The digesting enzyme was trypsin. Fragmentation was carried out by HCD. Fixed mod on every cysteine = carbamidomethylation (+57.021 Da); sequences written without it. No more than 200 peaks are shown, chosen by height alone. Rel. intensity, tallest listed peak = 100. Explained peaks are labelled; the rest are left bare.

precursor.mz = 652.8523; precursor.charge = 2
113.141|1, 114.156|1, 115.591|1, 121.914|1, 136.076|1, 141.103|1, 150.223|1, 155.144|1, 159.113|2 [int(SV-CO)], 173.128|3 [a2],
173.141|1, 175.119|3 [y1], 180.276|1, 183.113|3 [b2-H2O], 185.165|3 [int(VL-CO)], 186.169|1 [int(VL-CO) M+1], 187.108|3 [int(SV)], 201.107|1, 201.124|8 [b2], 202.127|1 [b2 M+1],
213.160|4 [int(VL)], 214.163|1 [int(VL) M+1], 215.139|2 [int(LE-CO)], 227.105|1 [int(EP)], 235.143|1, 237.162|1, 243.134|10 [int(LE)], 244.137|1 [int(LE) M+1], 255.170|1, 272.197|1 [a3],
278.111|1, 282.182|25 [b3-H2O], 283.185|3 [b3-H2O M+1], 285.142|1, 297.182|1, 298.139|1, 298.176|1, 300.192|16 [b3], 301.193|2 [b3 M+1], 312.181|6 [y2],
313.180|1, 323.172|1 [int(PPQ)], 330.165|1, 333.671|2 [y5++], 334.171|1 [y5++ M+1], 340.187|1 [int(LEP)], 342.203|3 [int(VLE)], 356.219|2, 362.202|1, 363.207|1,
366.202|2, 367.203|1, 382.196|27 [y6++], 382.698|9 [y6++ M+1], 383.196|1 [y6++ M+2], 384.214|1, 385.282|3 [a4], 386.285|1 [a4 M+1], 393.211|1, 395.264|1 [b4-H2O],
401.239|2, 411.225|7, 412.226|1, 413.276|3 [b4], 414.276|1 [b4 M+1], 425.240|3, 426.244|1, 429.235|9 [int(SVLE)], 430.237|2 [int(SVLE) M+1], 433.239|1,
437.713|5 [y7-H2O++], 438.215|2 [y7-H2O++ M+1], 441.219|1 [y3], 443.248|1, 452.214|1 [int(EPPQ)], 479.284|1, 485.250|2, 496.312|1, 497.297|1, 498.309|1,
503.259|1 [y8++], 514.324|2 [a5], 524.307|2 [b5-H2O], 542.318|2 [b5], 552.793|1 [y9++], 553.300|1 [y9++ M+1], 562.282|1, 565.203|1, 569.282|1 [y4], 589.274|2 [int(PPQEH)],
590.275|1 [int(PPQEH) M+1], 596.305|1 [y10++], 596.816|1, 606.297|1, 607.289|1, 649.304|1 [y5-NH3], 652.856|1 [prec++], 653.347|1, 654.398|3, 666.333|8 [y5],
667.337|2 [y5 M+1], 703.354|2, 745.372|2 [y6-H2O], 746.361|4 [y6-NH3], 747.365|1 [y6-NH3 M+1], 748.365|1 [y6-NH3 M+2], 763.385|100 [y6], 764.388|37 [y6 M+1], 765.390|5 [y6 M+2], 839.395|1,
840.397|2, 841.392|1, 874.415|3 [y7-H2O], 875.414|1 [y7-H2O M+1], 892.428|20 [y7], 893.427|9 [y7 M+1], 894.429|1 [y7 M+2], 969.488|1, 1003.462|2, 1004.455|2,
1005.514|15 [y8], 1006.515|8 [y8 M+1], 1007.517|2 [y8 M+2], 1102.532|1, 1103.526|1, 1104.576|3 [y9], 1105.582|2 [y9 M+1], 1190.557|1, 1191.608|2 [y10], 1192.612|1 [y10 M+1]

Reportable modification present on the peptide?
No, nothing to report.

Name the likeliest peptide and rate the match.
ISVLEPPQEHR (firm)

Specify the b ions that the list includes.
b2, b3, b4 and b5.